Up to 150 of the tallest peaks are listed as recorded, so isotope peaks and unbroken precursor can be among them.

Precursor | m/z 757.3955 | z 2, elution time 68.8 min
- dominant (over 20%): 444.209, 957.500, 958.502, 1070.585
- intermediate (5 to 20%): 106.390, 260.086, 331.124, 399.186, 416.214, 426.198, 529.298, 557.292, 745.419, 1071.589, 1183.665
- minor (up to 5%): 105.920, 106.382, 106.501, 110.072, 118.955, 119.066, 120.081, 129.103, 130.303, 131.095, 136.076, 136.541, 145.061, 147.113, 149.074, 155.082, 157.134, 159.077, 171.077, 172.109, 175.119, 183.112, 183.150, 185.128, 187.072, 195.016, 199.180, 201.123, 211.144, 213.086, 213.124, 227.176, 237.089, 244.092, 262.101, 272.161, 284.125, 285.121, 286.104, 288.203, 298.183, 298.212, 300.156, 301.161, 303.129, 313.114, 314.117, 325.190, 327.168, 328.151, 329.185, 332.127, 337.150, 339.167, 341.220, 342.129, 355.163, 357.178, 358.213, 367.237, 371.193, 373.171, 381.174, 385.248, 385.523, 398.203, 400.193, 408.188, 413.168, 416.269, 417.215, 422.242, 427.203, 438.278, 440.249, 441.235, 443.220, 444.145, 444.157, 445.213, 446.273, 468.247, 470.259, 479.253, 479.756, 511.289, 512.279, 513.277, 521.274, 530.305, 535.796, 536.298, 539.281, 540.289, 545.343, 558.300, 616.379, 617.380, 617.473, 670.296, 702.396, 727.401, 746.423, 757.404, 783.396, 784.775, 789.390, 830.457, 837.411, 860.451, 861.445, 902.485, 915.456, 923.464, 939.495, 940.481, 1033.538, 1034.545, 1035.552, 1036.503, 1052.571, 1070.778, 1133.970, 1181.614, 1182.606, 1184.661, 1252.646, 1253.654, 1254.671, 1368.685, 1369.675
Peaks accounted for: y9 = 957.50, y9 M+1 = 958.50, b5 = 444.21, y10 = 1070.59, b4 = 331.12, a5 = 416.21, b3 = 260.09, y10 M+1 = 1071.59, b5-H2O = 426.20, y7 = 745.42, y11 = 1183.67, a6 = 529.30, b6 = 557.29, y9^2+ = 479.25, b6-H2O = 539.28, internal AL = 185.13, y6 = 616.38, b4-H2O = 313.11, y1 = 175.12, b5 M+1 = 445.21, y4 = 446.27, a4 = 303.13, y10^2+ = 535.80, y11 M+1 = 1184.66, y8 = 860.45, internal ALL = 298.21, internal GDA = 244.09, internal AL-CO = 157.13, internal DAL = 300.16, b2 = 145.06, y7 M+1 = 746.42, internal GDAL = 357.18, a5 M+1 = 417.22, y9-H2O = 939.50, y9^2+ M+1 = 479.76, y5 = 545.34, b4 M+1 = 332.13, b5-H2O M+1 = 427.20, b6 M+1 = 558.30, b6-H2O M+1 = 540.29, y9-NH3 = 940.48, internal LL-CO = 199.18, y2 = 288.20, y10^2+ M+1 = 536.30, internal PDEA = 413.17, a6 M+1 = 530.31, internal PD = 213.09, y6 M+1 = 617.38, internal DA = 187.07, b4-H2O M+1 = 314.12, internal PDE = 342.13, internal SAL = 272.16, internal DAL M+1 = 301.16, internal LP = 211.14, internal LP-CO = 183.15, internal SA = 159.08, y10-H2O = 1052.57, internal LL = 227.18
Candidate sequences:
- SGDALLPDEAVSALR - very high, 99%
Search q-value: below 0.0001 | Protein: hydroxymethylpyrimidine kinase (Pden_0042, A1AY15) | Residues: 128-142 | Observed mass: 1512.776 Da | Order taken from the database: S1-G2, S12-A13

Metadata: This one is from Paracoccus denitrificans SD1. Cell pellets lysed in detergent with heat and sonication, reduced (TCEP), alkylated (iodoacetamide), SP3 cleanup and tryptic digest, C18 desalting; nanoLC C18 reversed-phase, Orbitrap, data-independent acquisition. Experimental condition: material: cells. Digestion: trypsin. Fragmentation was carried out by HCD, with Orbitrap Exploris 480 as the instrument.